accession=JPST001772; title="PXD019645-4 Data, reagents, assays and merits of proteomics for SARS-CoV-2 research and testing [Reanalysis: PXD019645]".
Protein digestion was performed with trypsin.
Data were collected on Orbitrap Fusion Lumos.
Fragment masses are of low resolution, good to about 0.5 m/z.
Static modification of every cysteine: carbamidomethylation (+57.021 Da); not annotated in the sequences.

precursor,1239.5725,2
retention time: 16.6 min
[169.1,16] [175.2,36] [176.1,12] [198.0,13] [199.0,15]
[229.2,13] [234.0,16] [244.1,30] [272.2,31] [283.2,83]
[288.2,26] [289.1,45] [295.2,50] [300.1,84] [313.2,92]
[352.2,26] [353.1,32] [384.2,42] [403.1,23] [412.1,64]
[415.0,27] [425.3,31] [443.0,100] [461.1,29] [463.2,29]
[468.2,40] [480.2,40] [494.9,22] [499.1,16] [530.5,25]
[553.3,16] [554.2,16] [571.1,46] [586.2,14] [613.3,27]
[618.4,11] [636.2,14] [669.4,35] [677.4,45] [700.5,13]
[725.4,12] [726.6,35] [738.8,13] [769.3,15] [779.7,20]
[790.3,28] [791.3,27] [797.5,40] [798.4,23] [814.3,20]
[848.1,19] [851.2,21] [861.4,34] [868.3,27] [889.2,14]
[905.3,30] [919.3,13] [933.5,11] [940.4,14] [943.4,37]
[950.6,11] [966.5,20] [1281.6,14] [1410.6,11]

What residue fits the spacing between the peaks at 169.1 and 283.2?
That is a gap of 114.1, so it matches asparagine (N) (residue mass 114.0).

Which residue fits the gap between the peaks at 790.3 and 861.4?
Taking the difference yields 71.1, in agreement with alanine (A), residue mass 71.0.

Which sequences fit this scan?
#1 [Gln->pyro-Glu]-QGNCQPTNVSEYNAAALM[Oxidation]ELLR - 99%

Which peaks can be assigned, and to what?
mz,ion
169.1,b2
175.2,y1
283.2,b3
288.2,y2
415.0,a4
443.0,b4
530.5,y4
571.1,b5
677.4,y5
769.3,b7
790.3,y6
861.4,y7

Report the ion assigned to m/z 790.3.
You are looking at y6 at m/z 790.3, which corresponds to the last 6 residues (LMELLR), charge 1+.

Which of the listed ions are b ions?
b2, b3, b4, b5 and b7.